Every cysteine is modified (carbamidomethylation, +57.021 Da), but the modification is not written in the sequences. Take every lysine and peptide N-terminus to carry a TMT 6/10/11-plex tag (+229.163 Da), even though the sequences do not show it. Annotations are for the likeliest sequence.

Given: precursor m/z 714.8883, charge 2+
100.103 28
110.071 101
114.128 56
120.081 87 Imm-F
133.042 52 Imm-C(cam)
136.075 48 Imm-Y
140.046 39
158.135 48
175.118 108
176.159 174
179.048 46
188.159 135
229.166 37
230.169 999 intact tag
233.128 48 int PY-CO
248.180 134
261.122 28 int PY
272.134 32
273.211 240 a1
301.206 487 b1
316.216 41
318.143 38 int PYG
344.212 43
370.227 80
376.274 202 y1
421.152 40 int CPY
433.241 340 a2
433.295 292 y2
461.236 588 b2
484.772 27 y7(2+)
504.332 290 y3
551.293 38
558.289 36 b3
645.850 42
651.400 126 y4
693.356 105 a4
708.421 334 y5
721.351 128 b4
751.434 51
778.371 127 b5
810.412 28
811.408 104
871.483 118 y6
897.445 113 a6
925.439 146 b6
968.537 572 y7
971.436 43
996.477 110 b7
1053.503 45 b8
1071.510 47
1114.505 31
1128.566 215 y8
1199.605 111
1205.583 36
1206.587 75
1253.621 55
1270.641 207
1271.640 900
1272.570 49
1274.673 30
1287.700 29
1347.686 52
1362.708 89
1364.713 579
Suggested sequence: ACPYGFAGK (confidence 99%)
Elemental formula: C60[13C]8H103N13[15N]2O16S
Intensity explained: 62%
Bond coverage: 8 of 8
Neutral mass: 1427.762 Da
Cleavage: one end was not made by the enzyme
Order not shown by the fragments: none

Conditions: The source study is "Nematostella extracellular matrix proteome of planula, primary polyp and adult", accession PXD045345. The sample was taken from Nematostella vectensis. Experimental condition: material: decellularized mesoglea (extracellular matrix). For digestion, trypsin was used. The instrument was Q Exactive.